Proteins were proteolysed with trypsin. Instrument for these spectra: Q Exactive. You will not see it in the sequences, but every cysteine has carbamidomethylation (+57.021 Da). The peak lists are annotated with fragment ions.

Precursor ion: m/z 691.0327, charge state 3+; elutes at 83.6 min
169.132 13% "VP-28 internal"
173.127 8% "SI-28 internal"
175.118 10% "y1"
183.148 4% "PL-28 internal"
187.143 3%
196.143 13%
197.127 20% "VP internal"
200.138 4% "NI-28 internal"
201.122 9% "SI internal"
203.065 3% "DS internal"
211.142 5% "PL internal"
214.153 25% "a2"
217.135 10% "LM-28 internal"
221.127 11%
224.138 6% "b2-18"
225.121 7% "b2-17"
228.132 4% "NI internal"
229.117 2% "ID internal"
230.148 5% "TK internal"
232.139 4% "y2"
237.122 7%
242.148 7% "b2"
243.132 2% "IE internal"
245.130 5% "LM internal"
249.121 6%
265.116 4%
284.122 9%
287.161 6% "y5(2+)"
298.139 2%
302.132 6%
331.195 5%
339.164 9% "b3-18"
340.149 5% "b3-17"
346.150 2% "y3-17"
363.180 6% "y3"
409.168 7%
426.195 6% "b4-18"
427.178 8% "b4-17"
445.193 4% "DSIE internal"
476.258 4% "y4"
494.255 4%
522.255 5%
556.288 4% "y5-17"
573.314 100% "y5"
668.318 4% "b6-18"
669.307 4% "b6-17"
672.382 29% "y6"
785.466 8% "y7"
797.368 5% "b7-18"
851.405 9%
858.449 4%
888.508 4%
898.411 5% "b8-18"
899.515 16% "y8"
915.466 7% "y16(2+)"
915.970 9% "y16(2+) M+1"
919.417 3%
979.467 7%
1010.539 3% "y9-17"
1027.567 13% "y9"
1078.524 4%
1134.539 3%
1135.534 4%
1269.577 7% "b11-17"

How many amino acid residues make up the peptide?
Length: 18 residues.

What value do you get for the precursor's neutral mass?
The expression (m/z − 1.00728) × 3 evaluates to 2070.076 Da.

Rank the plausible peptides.
QIDSIEETKQNIVPLMGR
Confidence: 99%

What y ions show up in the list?
y1, y2, y3, y4, y5, y6, y7, y8, y9 and y16.

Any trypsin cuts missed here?
1 found, after K9.

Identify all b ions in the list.
b2.